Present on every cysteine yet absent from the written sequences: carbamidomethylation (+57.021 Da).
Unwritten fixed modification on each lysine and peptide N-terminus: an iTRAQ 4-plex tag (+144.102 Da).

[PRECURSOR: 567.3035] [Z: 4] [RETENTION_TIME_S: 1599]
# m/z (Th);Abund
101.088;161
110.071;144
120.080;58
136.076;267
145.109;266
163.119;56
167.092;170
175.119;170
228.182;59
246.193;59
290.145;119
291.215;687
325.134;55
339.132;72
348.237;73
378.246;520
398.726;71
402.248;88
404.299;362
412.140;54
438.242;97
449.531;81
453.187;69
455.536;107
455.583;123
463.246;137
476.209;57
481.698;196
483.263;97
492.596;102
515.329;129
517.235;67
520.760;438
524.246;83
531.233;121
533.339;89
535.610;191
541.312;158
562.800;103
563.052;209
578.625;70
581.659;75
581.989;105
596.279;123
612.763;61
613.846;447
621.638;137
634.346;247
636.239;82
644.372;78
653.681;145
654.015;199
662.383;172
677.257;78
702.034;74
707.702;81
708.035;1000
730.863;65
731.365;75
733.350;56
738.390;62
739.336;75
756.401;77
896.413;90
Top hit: YSEKEDKYEEEIK (confidence 0.99)
Elemental formula: C90[13C]12H160N20[15N]4O33
Precursor mass error: -0.6 ppm
Matched intensity: 49%
Source protein: Tropomyosin alpha-4 chain (TPM4, P67936)
Location: 178-190
Protein's organism: Homo sapiens
Observed mass: 2265.185 Da
Annotation:
- y1, 291.22
- y2, 404.30
- y3, 533.34
- y4, 662.38
- y7²⁺, 613.85
- y10³⁺, 581.66
- y12³⁺, 653.68
- b3, 524.25
- b4²⁺, 398.73
- b5²⁺, 463.25
- b6²⁺, 520.76
- b7³⁺, 438.24
- b8²⁺, 738.39
- b8³⁺, 492.60
- b9³⁺, 535.61
- b10³⁺, 578.63
- b11³⁺, 621.64
- y3-H2O, 515.33
- y4-H2O, 644.37
- p-H2O⁴⁺, 562.80
- p-NH3⁴⁺, 563.05
- internal EK, 402.25
- Imm-Y, 136.08
- intact tag, 145.11
- y10³⁺ iso1, 581.99
- y12³⁺ iso1, 654.02

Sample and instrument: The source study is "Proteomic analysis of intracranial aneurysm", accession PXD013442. Sample: Homo sapiens. Conditions of this sample: material: brain vessel tissue; groups in itraq mix: control and three intracranial aneurysm subgroups (pooled). Proteins were proteolysed with trypsin. Mass spectrometer: LTQ Orbitrap. Fragmentation method: HCD.